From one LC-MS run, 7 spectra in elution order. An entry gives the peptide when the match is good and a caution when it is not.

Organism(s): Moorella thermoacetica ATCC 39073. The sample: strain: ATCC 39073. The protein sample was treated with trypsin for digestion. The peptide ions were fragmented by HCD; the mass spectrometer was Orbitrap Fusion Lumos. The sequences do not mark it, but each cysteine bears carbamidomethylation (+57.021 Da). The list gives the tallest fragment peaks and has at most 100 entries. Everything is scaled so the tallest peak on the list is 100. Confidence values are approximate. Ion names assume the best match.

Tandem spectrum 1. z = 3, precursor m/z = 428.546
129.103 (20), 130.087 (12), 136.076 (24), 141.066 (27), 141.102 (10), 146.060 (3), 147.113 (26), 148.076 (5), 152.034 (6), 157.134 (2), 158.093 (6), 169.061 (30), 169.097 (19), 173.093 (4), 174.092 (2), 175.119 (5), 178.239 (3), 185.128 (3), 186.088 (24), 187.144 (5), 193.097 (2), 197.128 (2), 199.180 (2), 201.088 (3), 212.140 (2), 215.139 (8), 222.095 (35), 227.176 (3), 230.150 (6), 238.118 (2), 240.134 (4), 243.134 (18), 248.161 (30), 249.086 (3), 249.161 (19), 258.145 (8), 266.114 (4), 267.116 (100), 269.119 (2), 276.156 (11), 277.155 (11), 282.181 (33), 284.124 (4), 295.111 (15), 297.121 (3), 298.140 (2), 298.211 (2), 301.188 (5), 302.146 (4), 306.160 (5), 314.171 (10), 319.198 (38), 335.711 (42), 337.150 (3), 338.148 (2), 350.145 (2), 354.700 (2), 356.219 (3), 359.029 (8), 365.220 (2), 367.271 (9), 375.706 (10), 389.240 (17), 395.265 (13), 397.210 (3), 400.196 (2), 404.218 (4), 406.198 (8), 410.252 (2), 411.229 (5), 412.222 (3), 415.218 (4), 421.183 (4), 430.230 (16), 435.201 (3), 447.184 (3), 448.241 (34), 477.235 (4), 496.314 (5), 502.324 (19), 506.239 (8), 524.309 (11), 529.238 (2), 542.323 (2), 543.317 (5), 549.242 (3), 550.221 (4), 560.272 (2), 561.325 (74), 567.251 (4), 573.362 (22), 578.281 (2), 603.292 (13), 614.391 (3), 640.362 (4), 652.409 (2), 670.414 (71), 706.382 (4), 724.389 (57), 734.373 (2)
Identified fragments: 175.119 is y1 +R; 306.160 is y2 +M; 435.201 is y3 +E; 506.239 is y4 +A; 603.292 is y5 +P; 302.146 is y5(2+); 567.251 is b5; 284.124 is b5(2+); 158.093 is y1-17; 350.145 is b3-17; 421.183 is b4-17; 549.242 is b5-18; 550.221 is b5-17
Peptide call: QTHAEIPAEMR at M+1 (75%) or none of these (25%)
Observed mass: 1282.616 Da (M+1 peak)

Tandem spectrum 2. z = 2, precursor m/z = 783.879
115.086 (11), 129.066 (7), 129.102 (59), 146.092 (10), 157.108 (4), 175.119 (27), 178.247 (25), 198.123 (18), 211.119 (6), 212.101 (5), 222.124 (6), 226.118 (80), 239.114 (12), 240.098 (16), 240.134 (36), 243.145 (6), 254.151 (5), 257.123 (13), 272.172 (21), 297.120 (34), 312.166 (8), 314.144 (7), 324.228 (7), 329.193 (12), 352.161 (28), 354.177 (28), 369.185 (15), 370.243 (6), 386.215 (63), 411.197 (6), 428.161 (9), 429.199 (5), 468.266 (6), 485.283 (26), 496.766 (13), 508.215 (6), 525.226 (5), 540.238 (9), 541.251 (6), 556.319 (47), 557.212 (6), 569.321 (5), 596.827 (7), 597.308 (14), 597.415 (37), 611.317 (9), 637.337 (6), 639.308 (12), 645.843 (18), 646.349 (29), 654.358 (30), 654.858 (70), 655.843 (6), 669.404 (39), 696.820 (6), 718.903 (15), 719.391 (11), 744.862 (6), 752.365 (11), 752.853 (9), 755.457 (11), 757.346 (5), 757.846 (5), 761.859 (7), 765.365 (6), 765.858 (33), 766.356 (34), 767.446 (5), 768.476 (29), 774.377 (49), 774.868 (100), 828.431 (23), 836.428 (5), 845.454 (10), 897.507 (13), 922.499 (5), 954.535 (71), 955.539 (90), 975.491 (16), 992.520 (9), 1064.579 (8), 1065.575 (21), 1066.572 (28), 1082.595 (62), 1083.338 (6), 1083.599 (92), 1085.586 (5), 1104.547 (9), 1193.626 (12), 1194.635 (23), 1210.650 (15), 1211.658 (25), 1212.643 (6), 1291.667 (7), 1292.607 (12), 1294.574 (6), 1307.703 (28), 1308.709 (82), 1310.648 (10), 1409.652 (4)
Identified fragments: 175.119 is y1 +R; 272.172 is y2 +P; 845.454 is y8; 992.520 is y9 +F; 496.766 is y9(2+); 257.123 is b2 +QQ; 314.144 is b3 +G; 1294.574 is b12; 157.108 is y1-18; 468.266 is y4-17; 569.321 is y5-17; 386.215 is y7-17(2+); 828.431 is y8-17; 975.491 is y9-17; 1104.547 is y10-17; 1292.607 is y12-17; 239.114 is b2-18; 240.098 is b2-17; 297.120 is b3-17; 428.161 is b4-17; 774.377 is p-18(2+); 774.868 is p-17(2+)
Peptide call: QQGMEFGTTTGRPR at M+1 (90%)
Formula: C64H104N22O22S | Observed mass: 1565.743 Da (M+1 peak) | Order not shown by the fragments: M4-E5, G7-R12

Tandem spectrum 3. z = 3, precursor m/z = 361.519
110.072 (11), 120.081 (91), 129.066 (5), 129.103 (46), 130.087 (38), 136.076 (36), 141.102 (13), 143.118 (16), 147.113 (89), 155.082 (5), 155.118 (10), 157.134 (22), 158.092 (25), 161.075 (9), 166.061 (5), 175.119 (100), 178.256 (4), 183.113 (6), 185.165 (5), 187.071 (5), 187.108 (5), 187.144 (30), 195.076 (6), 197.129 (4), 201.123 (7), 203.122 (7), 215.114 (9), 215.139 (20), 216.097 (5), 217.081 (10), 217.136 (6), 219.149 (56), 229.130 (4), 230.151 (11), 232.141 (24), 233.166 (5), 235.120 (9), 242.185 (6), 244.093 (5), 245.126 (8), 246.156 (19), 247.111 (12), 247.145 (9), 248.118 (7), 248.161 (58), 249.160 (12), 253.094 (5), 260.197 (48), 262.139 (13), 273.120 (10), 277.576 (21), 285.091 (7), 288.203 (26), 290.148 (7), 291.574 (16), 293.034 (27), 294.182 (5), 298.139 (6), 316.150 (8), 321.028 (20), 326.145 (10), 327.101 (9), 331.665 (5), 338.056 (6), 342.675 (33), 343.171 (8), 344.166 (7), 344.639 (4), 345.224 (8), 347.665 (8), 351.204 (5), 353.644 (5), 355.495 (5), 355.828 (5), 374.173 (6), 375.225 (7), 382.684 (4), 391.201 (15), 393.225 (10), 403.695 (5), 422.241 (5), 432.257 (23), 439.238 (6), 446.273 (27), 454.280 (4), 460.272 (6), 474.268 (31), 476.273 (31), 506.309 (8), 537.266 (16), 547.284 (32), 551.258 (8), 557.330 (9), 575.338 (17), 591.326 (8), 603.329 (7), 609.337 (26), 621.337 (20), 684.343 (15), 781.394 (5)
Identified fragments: 175.119 is y1 +R; 232.141 is y2 +G; 345.224 is y3 +L; 432.257 is y4 +S; 547.284 is y5 +N[Deamidated]; 684.343 is y6 +H; 342.675 is y6(2+); 781.394 is y7 +P; 391.201 is y7(2+); 158.092 is y1-17; 215.114 is y2-17; 382.684 is y7-17(2+); 161.075 is a2; 298.139 is internal-N[Deamidated]SL-18; 316.150 is internal-N[Deamidated]SL; 110.072 is Imm-H
Peptide call: GMIPHN[Deamidated]SLGR (99%)
Formula: C45H75N15O14S | Observed mass: 1081.535 Da | Order not shown by the fragments: G1-I3

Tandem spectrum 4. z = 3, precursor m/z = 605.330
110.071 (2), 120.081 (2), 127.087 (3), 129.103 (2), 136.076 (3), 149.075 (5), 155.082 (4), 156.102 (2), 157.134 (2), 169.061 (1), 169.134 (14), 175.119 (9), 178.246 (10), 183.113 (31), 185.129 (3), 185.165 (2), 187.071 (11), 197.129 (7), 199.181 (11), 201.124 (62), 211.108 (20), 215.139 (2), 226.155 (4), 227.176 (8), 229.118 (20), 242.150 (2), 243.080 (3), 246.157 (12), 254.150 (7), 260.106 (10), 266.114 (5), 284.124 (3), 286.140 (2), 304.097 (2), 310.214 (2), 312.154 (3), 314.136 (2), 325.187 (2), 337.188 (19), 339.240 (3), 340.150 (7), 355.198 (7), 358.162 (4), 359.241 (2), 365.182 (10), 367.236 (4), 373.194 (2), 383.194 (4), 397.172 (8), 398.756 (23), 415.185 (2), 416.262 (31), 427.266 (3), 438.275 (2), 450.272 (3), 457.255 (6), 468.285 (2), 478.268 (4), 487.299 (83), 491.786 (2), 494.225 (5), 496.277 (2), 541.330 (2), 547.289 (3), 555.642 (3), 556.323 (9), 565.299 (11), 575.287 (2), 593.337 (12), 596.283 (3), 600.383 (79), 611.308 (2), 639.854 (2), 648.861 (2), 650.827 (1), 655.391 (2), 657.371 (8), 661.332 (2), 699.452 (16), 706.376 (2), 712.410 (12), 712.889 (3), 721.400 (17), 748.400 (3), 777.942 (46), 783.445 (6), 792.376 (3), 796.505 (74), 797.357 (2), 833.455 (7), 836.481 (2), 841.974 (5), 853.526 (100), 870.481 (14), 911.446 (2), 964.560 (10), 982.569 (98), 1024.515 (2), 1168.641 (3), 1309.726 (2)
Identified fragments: 175.119 is y1 +R; 246.157 is y2 +A; 748.400 is y6; 593.337 is y10(2+); 657.371 is y11(2+) +Q; 721.400 is y12(2+) +Q; 777.942 is y13(2+) +L; 841.974 is y14(2+) +Q; 260.106 is b2 +MQ; 373.194 is b3 +L; 1168.641 is y10-17; 648.861 is y11-17(2+); 712.889 is y12-17(2+); 833.455 is y14-17(2+); 243.080 is b2-17; 136.076 is Imm-Y
Peptide call: MQLQQPAIRPLYEAR (90%)
Formula: C80H132N24O22S | Protein: Respiratory nitrate reductase alpha subunit apoprotein (Moth_1908, Q2RH81) | Observed mass: 1812.968 Da | Order not shown by the fragments: P6-R9, P10-E13

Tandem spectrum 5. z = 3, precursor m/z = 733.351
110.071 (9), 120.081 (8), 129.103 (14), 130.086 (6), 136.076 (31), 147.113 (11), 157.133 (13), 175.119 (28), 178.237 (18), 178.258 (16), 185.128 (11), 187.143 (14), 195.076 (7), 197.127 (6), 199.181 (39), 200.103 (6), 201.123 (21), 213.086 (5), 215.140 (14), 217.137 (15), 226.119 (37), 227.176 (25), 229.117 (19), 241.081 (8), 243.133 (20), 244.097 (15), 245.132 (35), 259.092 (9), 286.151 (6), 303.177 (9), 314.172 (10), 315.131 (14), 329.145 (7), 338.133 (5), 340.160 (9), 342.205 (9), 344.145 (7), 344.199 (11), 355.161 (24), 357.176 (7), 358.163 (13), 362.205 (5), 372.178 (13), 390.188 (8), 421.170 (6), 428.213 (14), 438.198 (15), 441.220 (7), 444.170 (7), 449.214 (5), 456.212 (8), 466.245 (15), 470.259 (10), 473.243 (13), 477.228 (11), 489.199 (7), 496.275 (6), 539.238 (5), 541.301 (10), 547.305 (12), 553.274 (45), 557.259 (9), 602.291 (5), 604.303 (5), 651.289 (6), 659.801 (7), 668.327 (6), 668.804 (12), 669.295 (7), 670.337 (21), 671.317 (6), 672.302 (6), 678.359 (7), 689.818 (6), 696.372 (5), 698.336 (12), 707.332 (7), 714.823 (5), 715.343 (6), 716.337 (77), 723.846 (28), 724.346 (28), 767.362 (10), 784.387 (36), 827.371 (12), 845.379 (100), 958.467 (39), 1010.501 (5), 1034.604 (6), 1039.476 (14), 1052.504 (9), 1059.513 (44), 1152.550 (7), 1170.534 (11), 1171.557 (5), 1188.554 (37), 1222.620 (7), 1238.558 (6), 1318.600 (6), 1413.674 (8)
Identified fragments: 175.119 is y1 +R; 303.177 is y2 +Q; 466.245 is y3 +Y; 553.274 is y4 +S; 716.337 is y5 +Y; 845.379 is y6 +E; 958.467 is y7 +L; 1059.513 is y8 +T; 1188.554 is y9 +E; 1413.674 is y11 +PQ; 707.332 is y11(2+); 227.176 is b2 +IL; 342.205 is b3 +D; 470.259 is b4 +Q; 541.301 is b5 +A; 670.337 is b6 +E; 784.387 is b7 +N; 286.151 is y2-17; 449.214 is y3-17; 698.336 is y5-18; 827.371 is y6-18; 1170.534 is y9-18; 767.362 is b7-17; 199.181 is a2; 187.143 is internal-TL-28; 197.127 is internal-TL-18; 200.103 is internal-QA; 201.123 is internal-LD-28; 215.140 is internal-TL; 226.119 is internal-PQ; 229.117 is internal-LD; 243.133 is internal-LE; 315.131 is internal-DQA; 329.145 is internal-QAE; 340.160 is internal-NPQ; 355.161 is internal-PQE; 357.176 is internal-LDQ; 428.213 is internal-LDQA; 444.170 is internal-DQAE; 456.212 is internal-PQET; 136.076 is Imm-Y
Peptide call: ILDQAENPQETLEYSYQR at M+1 (98%)
Formula: C95H145N25O35 | Observed mass: 2197.031 Da (M+1 peak) | Order not shown by the fragments: P8-Q9

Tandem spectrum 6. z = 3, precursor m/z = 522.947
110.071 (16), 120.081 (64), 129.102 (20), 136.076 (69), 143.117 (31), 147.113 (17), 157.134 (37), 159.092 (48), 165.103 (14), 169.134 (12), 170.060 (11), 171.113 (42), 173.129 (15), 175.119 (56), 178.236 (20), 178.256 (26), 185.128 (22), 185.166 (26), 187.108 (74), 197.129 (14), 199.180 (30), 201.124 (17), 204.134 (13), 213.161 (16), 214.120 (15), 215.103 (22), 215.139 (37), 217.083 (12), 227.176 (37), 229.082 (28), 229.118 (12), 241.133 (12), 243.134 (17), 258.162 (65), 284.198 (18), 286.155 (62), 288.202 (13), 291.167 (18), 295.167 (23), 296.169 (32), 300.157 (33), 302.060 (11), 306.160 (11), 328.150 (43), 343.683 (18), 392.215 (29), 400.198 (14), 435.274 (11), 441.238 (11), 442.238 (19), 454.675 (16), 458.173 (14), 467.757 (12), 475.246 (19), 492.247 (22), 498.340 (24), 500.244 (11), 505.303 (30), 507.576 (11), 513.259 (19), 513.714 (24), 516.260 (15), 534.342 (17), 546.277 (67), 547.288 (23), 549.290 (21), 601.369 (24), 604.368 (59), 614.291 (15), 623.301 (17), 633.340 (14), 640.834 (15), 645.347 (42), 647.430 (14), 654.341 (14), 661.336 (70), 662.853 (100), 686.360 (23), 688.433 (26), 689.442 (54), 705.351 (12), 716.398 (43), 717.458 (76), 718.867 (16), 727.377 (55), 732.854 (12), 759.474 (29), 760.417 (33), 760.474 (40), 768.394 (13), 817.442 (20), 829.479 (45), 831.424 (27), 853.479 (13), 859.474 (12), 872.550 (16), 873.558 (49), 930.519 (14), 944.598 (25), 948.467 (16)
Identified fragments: no ion series assigned
Peptide call: no peptide assigned
Observed mass: 1565.819 Da

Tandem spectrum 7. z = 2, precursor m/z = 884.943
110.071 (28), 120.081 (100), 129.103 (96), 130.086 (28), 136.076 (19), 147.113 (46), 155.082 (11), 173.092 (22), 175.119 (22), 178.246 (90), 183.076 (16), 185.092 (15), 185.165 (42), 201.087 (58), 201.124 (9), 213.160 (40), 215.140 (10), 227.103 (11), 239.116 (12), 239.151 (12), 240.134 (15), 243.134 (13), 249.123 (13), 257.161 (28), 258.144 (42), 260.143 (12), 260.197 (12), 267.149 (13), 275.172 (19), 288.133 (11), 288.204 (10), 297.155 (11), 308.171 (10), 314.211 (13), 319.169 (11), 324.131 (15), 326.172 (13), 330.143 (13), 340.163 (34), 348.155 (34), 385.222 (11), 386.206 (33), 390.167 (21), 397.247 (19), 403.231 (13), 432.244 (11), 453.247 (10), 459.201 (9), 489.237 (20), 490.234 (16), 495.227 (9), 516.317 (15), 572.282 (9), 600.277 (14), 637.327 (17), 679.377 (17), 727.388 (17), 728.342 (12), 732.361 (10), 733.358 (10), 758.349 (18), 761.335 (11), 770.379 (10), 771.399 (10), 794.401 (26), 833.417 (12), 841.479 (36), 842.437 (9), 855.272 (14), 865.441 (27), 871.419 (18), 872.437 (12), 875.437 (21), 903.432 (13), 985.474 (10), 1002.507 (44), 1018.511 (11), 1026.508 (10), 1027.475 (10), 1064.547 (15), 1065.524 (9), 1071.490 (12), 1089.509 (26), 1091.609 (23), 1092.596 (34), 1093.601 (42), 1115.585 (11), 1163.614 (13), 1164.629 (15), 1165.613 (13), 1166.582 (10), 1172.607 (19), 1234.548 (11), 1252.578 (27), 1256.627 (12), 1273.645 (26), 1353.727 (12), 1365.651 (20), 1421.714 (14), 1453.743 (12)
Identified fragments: 147.113 is y1 +K; 275.172 is y2 +Q; 403.231 is y3 +Q; 516.317 is y4 +L; 679.377 is y5 +Y; 794.401 is y6 +D; 865.441 is y7 +A; 1002.507 is y8 +H; 1115.585 is y9 +L; 1172.607 is y10 +G; 1273.645 is y11 +T; 637.327 is y11(2+); 201.087 is b2 +EA; 348.155 is b3 +F; 495.227 is b4 +F; 903.432 is b8; 1089.509 is b10 +AD; 1252.578 is b11 +Y; 1365.651 is b12 +L; 129.103 is y1-18; 130.086 is y1-17; 257.161 is y2-18; 258.144 is y2-17; 385.222 is y3-18; 386.206 is y3-17; 985.474 is y8-17; 1256.627 is y11-17; 183.076 is b2-18; 330.143 is b3-18; 1071.490 is b10-18; 1234.548 is b11-18; 173.092 is a2; 875.437 is p-18(2+); 249.123 is internal-FT; 308.171 is internal-GLH; 324.131 is internal-HAD; 110.071 is Imm-H; 120.081 is Imm-F; 136.076 is Imm-Y
Peptide call: EAFFTGLHADYLQQK at M+1 (99%)
Formula: C82H118N20O24 | Observed mass: 1767.871 Da (M+1 peak) | Order not shown by the fragments: E1-A2